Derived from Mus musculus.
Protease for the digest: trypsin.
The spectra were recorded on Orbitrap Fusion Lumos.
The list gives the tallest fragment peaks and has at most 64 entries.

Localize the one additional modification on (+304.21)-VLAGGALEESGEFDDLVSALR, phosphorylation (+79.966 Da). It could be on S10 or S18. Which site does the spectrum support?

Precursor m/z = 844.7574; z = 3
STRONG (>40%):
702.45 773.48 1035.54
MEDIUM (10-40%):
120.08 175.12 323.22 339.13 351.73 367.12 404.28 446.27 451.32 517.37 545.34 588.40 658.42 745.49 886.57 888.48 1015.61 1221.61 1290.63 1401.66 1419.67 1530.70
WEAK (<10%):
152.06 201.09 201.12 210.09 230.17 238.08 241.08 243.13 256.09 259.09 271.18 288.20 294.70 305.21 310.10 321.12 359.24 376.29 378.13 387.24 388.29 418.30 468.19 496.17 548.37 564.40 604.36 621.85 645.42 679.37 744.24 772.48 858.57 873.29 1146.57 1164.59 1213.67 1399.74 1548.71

There is a fit between y4 at 446.27, y6 at 658.42 and y9 at 1035.54 and S10, and none between y4 at 446.27, y6 at 658.42 and y9 at 1035.54 and S18. S10 is the site: (+304.21)-VLAGGALEES(+79.97)GEFDDLVSALR.

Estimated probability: 99%
Annotation: 120.08 (imm F), 175.12 (y1), 241.08 (internal-EE-18), 243.13 (internal-LE), 259.09 (internal-EE), 271.18 (y2-17), 288.20 (y2), 305.21 (tag ion), 359.24 (y3), 376.29 (a1), 378.13 (internal-FDD), 404.28 (b1), 446.27 (y4), 517.37 (b2), 545.34 (y5), 588.40 (b3), 645.42 (b4), 658.42 (y6), 702.45 (b5), 745.49 (a6), 773.48 (b6), 858.57 (a7), 886.57 (b7), 888.48 (y8), 1015.61 (b8), 1035.54 (y9), 1146.57 (y10-18), 1164.59 (y10), 1213.67 (b10-98), 1221.61 (y11), 1290.63 (y12-98), 1399.74 (b12-98), 1419.67 (y13-98), 1548.71 (y14-98)